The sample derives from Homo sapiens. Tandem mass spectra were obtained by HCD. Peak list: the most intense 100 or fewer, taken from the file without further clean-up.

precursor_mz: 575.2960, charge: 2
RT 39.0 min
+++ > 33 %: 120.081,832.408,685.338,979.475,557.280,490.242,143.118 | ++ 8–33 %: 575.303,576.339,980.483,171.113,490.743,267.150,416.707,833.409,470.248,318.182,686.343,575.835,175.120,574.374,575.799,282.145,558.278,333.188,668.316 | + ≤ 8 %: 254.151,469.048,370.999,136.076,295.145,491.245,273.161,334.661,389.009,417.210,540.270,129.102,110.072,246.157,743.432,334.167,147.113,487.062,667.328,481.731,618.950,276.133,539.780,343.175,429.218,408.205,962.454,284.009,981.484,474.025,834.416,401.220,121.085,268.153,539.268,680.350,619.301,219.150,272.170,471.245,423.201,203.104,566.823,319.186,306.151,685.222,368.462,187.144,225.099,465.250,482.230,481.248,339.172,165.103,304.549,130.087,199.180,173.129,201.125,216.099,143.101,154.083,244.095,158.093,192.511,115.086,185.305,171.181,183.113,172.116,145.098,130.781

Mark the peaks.
Imm-H = 110.072, Imm-F = 120.081, Imm-F M+1 = 121.085, a2 = 143.118, y1-NH3 = 158.093, b2 = 171.113, b2 M+1 = 172.116, y1 = 175.120, QS internal = 216.099, SH internal = 225.099, y2 = 246.157, FF-CO internal = 267.150, FF-CO internal M+1 = 268.153, FQ internal = 276.133, FF internal = 295.145, b3 = 318.182, b3 M+1 = 319.186, y3 = 333.188, y6-H2O++ = 334.167, y6-NH3++ = 334.661, y6++ = 343.175, y7++ = 416.707, y7++ M+1 = 417.210, FFQ internal = 423.201, b4 = 465.250, y4 = 470.248, y8-NH3++ = 481.731, y8-NH3++ M+1 = 482.230, y8++ = 490.242, y8++ M+1 = 490.743, y8++ M+2 = 491.245, y5-H2O = 539.268, y9++ = 539.780, y5 = 557.280, y6-H2O = 667.328, y6-NH3 = 668.316, y6 = 685.338, y6 M+1 = 686.343, y7 = 832.408, y7 M+1 = 833.409, y7 M+2 = 834.416, y8-NH3 = 962.454, y8 = 979.475, y8 M+1 = 980.483, y8 M+2 = 981.484

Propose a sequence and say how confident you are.
AVFFQSHSAR 0.99

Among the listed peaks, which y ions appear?
y1, y2, y3, y4, y5, y6, y7, y8 and y9.

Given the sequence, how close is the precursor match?
From the calculated m/z, 575.2936, an error of +4.1 ppm follows.

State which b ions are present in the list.
b2, b3 and b4.

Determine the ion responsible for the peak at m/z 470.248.
The m/z 470.248 peak is y4, meaning the last 4 residues (HSAR), charge 1+.